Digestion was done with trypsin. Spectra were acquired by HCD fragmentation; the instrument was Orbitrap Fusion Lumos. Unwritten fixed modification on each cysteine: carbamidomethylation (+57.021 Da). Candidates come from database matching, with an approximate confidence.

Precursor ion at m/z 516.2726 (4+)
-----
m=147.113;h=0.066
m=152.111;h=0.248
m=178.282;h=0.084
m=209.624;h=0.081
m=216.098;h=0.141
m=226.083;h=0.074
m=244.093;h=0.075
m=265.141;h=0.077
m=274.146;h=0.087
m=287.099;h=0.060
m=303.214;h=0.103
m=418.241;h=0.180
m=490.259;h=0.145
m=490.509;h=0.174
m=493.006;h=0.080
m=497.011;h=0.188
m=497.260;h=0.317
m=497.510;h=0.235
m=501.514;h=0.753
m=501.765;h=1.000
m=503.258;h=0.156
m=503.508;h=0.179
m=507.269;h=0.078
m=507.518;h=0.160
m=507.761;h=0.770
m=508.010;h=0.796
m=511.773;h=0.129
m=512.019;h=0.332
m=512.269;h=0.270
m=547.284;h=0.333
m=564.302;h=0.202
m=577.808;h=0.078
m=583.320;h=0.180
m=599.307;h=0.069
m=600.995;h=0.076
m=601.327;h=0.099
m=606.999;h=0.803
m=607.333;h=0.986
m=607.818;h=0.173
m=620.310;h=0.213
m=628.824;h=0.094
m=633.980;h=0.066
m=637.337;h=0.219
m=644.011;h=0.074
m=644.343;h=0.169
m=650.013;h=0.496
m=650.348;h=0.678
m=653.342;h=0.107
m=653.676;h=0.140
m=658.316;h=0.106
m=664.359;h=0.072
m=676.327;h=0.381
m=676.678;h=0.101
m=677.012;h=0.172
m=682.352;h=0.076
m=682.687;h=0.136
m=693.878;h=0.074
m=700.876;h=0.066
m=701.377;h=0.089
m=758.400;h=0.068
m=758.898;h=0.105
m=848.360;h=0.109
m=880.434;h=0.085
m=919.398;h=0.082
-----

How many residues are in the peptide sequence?
Length: 16 residues.

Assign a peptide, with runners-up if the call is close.
1. NEALIRRYQEIEEDRK - 0.99

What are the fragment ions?
147.113 y_1+ | 152.111 y_2++ | 209.624 y_3++ | 216.098 a_2+ | 226.083 b_2-H2O+ | 244.093 b_2+ | 265.141 y_4-H2O++ | 274.146 y_4++ | 303.214 y_2+ | 418.241 y_3+ | 511.773 precursor-H2O++++ | 512.019 precursor-NH3++++ | 512.269 precursor-NH3++++ iso1 | 547.284 y_4+ | 564.302 b_9-NH3++ | 583.320 y_13+++ | 606.999 y_14+++ | 607.333 y_14+++ iso1 | 628.824 b_10-NH3++ | 637.337 b_10++ | 650.013 y_15+++ | 650.348 y_15+++ iso1 | 658.316 y_5-H2O+ | 676.327 y_5+ | 693.878 b_11++ | 758.400 b_12++ | 758.898 b_12++ iso1 | 880.434 b_14++